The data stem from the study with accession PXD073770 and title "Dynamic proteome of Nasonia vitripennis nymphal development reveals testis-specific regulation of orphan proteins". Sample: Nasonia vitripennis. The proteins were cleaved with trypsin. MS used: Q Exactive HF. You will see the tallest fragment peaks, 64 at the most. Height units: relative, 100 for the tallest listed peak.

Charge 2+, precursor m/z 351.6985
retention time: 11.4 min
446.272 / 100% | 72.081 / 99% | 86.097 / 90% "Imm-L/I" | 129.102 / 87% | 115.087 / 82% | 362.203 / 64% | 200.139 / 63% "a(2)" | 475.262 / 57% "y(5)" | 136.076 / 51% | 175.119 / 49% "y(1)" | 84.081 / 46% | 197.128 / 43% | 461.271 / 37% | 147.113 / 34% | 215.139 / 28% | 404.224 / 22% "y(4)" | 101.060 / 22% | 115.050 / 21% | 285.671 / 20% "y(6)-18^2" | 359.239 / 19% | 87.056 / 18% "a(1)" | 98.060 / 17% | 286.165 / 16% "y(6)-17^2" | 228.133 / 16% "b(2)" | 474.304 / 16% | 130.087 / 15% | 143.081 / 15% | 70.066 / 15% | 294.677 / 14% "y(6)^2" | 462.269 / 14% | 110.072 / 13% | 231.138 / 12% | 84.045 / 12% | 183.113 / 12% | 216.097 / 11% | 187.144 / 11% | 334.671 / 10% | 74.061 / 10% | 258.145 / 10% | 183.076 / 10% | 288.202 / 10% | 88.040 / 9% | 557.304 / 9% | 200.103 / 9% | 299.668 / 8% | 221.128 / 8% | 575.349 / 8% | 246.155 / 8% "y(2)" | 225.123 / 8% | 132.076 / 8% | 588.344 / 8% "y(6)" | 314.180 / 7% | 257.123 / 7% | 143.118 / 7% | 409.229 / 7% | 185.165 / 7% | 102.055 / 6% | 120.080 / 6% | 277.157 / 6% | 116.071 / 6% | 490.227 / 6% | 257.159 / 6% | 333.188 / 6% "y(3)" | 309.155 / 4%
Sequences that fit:
- NLAASAR: 99%
Modified residues: none; Monoisotopic mass: 701.3820 Da; Error: +0.6 ppm; Matched intensity: 26%; Species: Nasonia vitripennis; Stretches of unproven order: none